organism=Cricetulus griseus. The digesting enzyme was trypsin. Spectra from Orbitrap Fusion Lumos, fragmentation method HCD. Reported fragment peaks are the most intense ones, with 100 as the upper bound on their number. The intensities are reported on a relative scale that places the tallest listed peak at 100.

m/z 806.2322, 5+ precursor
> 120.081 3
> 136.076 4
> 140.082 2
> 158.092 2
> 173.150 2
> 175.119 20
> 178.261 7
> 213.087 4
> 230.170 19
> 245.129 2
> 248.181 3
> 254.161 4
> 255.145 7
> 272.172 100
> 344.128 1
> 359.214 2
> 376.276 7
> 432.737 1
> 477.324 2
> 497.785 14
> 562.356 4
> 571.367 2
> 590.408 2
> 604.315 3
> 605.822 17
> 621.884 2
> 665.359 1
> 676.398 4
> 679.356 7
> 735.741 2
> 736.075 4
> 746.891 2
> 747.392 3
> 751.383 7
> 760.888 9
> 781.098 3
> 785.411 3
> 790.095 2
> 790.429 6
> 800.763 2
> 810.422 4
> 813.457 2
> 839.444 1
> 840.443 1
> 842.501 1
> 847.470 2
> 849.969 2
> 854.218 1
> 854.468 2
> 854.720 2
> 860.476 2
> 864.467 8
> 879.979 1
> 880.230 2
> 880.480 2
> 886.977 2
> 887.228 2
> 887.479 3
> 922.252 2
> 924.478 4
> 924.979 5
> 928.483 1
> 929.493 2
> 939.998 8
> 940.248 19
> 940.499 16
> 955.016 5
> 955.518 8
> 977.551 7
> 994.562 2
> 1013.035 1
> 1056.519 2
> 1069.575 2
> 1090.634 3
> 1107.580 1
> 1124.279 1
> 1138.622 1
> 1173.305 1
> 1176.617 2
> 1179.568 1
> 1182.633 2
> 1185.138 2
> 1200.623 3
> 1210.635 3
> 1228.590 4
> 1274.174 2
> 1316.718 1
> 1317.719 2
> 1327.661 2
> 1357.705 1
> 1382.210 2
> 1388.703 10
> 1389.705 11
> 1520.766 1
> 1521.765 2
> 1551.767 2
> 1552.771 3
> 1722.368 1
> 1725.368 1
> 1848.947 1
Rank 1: [+229.1629]-EK[+229.1629]YDTDFYVLDK[+229.1629]YPLAVRPFYTMPDPR
How sure: 90%
Chemical formula: C181[13C]12H287N38[15N]3O50S
Calculated mass: 4026.1210 Da
Matched intensity: 51%
Neutral mass: 4026.125 Da
Fragment ions:
immonium F: 120.08
immonium Y: 136.08
y1-NH3: 158.09
y1: 175.12
int(PD): 213.09
cleaved tag: 230.17
int(PF): 245.13
y2-H2O: 254.16
y2-NH3: 255.15
y2: 272.17
int(MPD): 344.13
b1: 359.21
b4++: 497.79
b6++: 605.82
b7++: 679.36
b12+++: 735.74
b12+++ 13C: 736.08
b8++: 760.89
b13+++: 790.10
b9++: 810.42
b11++: 924.48
b11++ 13C: 924.98
b4: 994.56
b6: 1210.64
b16-NH3++: 1316.72
b7: 1357.71
b8: 1520.77
b8 13C: 1521.77
Further peaks fit a co-eluting peptide: [+229.1629]-SDTAFLLLVGQDDHNWK[+229.1629] [z=3] - y1 376.28, y2 562.36, b4 604.32, y3 676.40, b5 751.38, y4 813.46, b6 864.47, y5 928.48, b7 977.55, b8 1090.63, y8 1228.59, y9 1327.66